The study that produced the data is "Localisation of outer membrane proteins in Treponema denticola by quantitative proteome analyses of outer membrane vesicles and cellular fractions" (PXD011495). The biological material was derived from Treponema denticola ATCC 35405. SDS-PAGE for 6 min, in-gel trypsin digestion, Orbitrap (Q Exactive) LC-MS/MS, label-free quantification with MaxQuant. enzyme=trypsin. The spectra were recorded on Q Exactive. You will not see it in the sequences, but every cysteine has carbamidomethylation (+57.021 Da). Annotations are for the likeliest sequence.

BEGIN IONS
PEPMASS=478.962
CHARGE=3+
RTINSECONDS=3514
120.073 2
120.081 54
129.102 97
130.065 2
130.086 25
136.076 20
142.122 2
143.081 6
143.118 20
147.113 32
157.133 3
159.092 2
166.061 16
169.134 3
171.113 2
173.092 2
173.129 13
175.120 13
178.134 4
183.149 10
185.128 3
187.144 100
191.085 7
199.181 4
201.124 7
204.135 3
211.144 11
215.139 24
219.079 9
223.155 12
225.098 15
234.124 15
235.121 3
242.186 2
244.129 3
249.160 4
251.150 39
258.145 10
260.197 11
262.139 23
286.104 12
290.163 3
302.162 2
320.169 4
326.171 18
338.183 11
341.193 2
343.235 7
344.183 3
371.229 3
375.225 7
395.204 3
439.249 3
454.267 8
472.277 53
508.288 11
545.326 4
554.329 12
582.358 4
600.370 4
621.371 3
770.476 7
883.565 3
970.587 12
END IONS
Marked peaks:
a(2): 187.144
y(1)-H2O: 129.102
y(4): 472.277
y(1): 147.113
y(1)-NH3: 130.086
b(2): 215.139
y(2): 262.139
int. PLD: 326.171
y(9): 970.587
y(10) 2+: 554.329
int. LHS: 338.183
int. SLG: 258.145
y(4)-H2O: 454.267
y(7): 770.476
y(3): 375.225
y(5): 600.370
y(5)-H2O: 582.358
int. LHS-H2O: 320.169
y(10)-H2O 2+: 545.326
y(2)-H2O: 244.129
int. SLGI: 371.229
int. HSLG: 395.204
y(8): 883.565
Best candidate: TLLHSLGIKPLDK
Probability correct: 99%
Modified residues: none
Molecular formula: C66H115N17O18
Monoisotopic mass: 1433.8606 Da
Cleavages seen: 10 of 12
Organism: Treponema denticola
Residues whose order the peaks leave open: T1-L2, G7-I8